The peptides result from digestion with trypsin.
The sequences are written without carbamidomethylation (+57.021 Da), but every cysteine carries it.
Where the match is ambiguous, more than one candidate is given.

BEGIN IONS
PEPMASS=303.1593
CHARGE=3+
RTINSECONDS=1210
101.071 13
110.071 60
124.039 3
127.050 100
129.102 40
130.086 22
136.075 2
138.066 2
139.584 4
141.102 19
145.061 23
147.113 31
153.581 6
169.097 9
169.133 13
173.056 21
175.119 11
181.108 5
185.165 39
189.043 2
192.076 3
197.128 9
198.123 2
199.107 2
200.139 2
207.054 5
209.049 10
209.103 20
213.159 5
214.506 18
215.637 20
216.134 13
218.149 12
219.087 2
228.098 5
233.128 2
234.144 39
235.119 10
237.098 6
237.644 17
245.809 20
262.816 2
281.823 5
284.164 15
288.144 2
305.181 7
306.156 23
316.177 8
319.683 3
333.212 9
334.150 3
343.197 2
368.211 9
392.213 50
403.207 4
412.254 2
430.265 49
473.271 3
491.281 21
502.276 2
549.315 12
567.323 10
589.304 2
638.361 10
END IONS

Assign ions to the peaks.
147.113 -> y1 +K | 234.144 -> y2 +S | 333.212 -> y3 +V | 430.265 -> y4 +P | 215.637 -> y4^2 | 567.323 -> y5 +H | 284.164 -> y5^2 | 638.361 -> y6 +A | 319.683 -> y6^2 | 368.211 -> y7^2 +P | 245.809 -> y7^3 | 173.056 -> b2 +GD | 129.102 -> y1-18 | 130.086 -> y1-17 | 216.134 -> y2-18 | 412.254 -> y4-18 | 549.315 -> y5-18 | 145.061 -> a2 | 306.156 -> int. PAH | 403.207 -> int. PAHP | 502.276 -> int. PAHPV | 589.304 -> int. PAHPVS | 110.071 -> H immonium

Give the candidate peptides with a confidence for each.
  GDPAHPVSK 99%